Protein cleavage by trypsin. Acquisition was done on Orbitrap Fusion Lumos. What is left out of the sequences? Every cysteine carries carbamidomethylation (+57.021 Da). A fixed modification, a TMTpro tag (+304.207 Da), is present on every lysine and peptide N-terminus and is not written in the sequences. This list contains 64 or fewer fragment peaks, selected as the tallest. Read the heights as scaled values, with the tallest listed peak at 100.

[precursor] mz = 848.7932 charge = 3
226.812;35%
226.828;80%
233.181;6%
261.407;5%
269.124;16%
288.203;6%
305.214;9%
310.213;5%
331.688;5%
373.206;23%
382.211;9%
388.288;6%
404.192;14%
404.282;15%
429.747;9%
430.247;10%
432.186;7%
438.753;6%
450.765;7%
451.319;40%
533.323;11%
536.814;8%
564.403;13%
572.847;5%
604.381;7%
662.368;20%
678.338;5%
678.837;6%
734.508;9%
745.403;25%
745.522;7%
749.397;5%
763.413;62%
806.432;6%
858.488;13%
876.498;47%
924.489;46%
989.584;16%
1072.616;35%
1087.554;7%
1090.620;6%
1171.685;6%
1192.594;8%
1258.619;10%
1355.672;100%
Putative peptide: VEETLLTVPGNYPAYYAAIR (prob. 0.99)
Theoretical neutral mass: 2543.3596 Da; Measured neutral mass: 2543.358 Da; Order taken from the database: G10-N11, P13-A18, I19-R20
Annotation: {"288.203": "y2+", "924.489": "y8+", "1087.554": "y9+", "1258.619": "y11+", "1355.672": "y12+", "678.338": "y12++", "404.282": "b1+", "533.323": "b2+", "662.368": "b3+", "763.413": "b4+", "876.498": "b5+", "989.584": "b6+", "1090.620": "b7+", "745.403": "b4-H2O+", "858.488": "b5-H2O+", "1072.616": "b7-H2O+", "1171.685": "b8-H2O+", "269.124": "int PGN", "432.186": "int PGNY", "305.214": "cleaved tag", "678.837": "y12++ isotope"}